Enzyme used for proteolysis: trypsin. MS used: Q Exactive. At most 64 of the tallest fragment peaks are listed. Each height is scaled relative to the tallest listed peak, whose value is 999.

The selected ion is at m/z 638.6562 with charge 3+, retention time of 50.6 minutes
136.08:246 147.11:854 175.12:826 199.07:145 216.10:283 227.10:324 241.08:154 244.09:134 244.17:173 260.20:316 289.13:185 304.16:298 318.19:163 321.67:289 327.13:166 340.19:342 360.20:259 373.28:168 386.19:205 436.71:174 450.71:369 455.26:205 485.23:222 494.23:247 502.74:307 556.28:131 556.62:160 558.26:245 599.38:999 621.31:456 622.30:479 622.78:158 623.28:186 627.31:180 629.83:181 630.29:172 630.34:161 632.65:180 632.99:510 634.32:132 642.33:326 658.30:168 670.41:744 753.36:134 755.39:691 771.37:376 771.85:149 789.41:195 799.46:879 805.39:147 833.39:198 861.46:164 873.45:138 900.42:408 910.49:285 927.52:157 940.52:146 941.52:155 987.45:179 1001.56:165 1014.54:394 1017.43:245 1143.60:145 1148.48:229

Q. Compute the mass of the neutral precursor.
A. M = (m/z − 1.00728) × 3 = 1912.947 Da.

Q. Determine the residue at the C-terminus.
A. Lysine, i.e. K.

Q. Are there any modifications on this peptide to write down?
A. No reportable modification.

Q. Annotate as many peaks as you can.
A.
147.11	y1+
216.10	int(SQ)
227.10	int(PE)
244.09	int(QD)
260.20	y2+
321.67	b5++
340.19	int(PEL)
373.28	y3+
386.19	b6++
450.71	b7++
455.26	y8-H2O++
485.23	b8-H2O++
494.23	b8++
558.26	b9++
599.38	y5+
622.78	b10++
623.28	b10++ M+1
632.65	precursor-H2O+++
632.99	precursor-NH3+++
642.33	b5+
658.30	b11++
670.41	y6+
753.36	b6-H2O+
771.37	b6+
799.46	y7+
900.42	b7+
910.49	y8-NH3+
927.52	y8+
987.45	b8+
1014.54	y9+

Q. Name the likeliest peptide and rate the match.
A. RKNQDEESQEAPELLK
Est. probability: 0.99
Lower-ranked matches: nothing close